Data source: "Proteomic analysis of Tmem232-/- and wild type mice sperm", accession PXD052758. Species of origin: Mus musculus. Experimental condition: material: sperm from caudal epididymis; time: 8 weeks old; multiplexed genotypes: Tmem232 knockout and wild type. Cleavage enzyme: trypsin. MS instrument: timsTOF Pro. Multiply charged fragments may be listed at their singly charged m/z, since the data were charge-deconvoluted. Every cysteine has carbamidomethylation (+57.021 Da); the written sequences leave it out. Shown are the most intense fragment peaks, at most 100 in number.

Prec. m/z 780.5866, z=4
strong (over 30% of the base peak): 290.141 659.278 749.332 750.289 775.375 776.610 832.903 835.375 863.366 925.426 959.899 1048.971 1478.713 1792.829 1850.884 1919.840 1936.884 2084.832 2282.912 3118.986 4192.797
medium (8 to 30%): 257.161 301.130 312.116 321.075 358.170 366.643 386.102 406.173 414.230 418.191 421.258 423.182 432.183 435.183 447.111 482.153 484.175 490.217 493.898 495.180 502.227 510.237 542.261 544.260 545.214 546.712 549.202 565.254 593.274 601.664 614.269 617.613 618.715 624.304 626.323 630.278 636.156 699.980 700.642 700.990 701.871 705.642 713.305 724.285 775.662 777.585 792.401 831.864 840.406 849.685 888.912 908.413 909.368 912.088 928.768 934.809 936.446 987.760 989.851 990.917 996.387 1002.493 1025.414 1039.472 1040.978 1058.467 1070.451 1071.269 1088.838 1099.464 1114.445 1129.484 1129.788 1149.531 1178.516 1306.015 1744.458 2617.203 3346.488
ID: HTSYTCICCSGENAAVLHYGHAGAPN(+0.98)DR (confidence 90%)
Intensity explained: 32%
Backbone bonds with an ion: 13 of 27
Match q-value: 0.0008
Protein's organism: Mus musculus
Neutral mass: 3118.317 Da
Identified fragments: 290.141 = y2 | 366.643 = b6-H2O++ | 423.182 = b7-H2O++ | 432.183 = b7++ | 502.227 = y4 | 630.278 = y6 | 750.289 = b6 | 775.375 = y15++ | 835.375 = a7 | 849.685 = b23+++ | 863.366 = b7 | 925.426 = y18++ | 1048.971 = y20++ | 1058.467 = y10 | 1178.516 = y11-NH3 | 1478.713 = y14 | 1792.829 = y17 | 1919.840 = y19-NH3 | 1936.884 = y19